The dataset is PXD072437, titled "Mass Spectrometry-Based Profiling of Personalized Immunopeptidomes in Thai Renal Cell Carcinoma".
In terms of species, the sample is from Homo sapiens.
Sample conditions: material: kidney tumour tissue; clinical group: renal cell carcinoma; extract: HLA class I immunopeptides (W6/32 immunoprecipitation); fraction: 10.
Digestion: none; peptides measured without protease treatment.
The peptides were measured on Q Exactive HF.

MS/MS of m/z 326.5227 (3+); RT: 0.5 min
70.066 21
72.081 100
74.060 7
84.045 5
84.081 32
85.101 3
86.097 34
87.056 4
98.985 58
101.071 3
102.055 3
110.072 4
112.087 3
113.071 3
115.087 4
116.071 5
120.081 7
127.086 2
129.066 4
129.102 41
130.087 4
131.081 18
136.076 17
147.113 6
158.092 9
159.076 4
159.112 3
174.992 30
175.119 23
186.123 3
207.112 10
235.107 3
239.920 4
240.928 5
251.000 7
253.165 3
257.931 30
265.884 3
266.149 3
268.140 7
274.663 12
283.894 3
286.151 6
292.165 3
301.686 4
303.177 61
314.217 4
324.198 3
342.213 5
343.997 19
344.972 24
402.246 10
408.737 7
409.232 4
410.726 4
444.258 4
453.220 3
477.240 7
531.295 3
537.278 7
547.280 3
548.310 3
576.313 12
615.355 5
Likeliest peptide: AYKNVVGAR
Match confidence: high, 98%
Close rivals: none found
Molecular formula: C43H72N14O12
Calculated monoisotopic mass: 976.5454 Da
Precursor mass error: +0.9 ppm
Explained intensity: 41%
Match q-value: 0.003
Neutral mass: 976.546 Da
Stretches of unproven order: A1-Y2, G7-A8
Explained peaks:
imm(V): 72.081
y3: 303.177
imm(K-NH3): 84.081
y1: 175.119
imm(Y): 136.076
b5: 576.313
y4: 402.246
a2: 207.112
y1-NH3: 158.092
b4: 477.240
y3-NH3: 286.151
y6: 615.355
int(KNV): 342.213
imm(N): 87.056
imm(R-NH3): 112.087
b2: 235.107